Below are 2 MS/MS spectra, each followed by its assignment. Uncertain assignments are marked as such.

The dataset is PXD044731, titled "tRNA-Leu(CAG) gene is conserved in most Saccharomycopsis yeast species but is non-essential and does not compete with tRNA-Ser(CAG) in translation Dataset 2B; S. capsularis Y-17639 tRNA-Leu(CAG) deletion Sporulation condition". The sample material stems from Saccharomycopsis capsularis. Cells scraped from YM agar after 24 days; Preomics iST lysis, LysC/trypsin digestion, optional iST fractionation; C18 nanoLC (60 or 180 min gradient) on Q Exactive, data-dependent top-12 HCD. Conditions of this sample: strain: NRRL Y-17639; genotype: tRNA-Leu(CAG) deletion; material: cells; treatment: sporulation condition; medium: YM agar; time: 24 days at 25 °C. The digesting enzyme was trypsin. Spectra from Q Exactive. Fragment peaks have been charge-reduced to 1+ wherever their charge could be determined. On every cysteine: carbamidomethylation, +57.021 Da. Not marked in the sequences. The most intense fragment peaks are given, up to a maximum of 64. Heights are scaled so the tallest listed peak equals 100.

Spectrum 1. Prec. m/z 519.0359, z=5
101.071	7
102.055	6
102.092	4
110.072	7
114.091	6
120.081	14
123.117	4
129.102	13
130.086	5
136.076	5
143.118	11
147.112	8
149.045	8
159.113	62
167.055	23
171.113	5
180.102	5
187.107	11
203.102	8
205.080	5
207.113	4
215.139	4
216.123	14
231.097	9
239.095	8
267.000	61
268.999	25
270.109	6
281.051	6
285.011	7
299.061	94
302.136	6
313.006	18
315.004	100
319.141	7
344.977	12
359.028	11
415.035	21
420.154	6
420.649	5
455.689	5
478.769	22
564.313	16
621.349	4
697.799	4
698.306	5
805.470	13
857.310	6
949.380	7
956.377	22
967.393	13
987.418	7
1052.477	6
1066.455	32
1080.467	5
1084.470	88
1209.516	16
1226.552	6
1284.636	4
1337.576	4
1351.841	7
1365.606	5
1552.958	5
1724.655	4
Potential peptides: {"SVEM[+15.9949]HHETLEQGLPGDNVGFNVK with a calcium ion in place of two protons (+37.947 Da); the site is not settled": "toss-up, 40%", "something unlisted": "toss-up, 60%"}
Neutral mass: 2590.143 Da
Assignments: 101.07 (Q immonium); 102.06 (E immonium); 110.07 (H immonium); 120.08 (F immonium); 129.10 (y1-H2O); 130.09 (y1-NH3); 147.11 (y1); 159.11 (a2); 187.11 (b2); 319.14 (int. GFN); 564.31 (y5); 697.80 (b12^2); 698.31 (b12^2 isotope); 949.38 (b8-H2O); 956.38 (b17-NH3^2); 967.39 (b8); 987.42 (y9); 1052.48 (a9); 1066.46 (y10-H2O); 1080.47 (b9); 1084.47 (y10); 1209.52 (b10); 1337.58 (b11); 1365.61 (y13-NH3)

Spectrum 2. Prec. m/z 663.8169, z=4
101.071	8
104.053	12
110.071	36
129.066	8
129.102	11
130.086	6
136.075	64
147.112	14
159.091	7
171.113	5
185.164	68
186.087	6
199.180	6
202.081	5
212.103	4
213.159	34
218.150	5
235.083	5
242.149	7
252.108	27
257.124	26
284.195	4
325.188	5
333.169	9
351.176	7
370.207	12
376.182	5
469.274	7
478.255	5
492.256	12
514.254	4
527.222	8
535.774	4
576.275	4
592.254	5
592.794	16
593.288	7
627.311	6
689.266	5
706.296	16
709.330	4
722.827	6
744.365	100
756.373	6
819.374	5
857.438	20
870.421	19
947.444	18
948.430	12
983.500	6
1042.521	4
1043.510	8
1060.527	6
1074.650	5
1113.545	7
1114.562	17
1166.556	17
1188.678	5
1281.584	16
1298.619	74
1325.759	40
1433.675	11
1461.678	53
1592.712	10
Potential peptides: {"YRGHLQ[+0.9840]NISNNYMIGAINSENDK": "very likely, 90%", "YRGHLQN[+0.9840]ISNNYMIGAINSENDK": "long shot, 5%"}
The site of the modification is ambiguous.
Theoretical neutral mass: 2651.2398 Da
Cleavages seen: 15 of 22
Neutral mass: 2651.238 Da
Order not shown by the fragments: Y1-H4, L5-Q6, G15-A16, S19-E20, N21-D22
Assignments for the first candidate: 101.07 (int. GA-CO); 104.05 (M immonium); 110.07 (H immonium); 129.07 (int. GA); 129.10 (y1-H2O); 130.09 (y1-NH3); 136.08 (Y immonium); 147.11 (y1); 171.11 (int. IG); 202.08 (int. SN); 242.15 (int. IGA); 376.18 (y3); 492.26 (b8^2); 514.25 (b4); 535.77 (b9^2); 592.25 (y5); 592.79 (b10^2); 689.27 (y6-NH3); 706.30 (y6); 722.83 (b12-NH3^2); 756.37 (b6); 819.37 (y7); 870.42 (b7); 947.44 (y9); 983.50 (b8); 1042.52 (y10-H2O); 1043.51 (y10-NH3); 1060.53 (y10); 1166.56 (b10-H2O); 1281.58 (b11-NH3); 1298.62 (b11); 1461.68 (b12); 1592.71 (b13)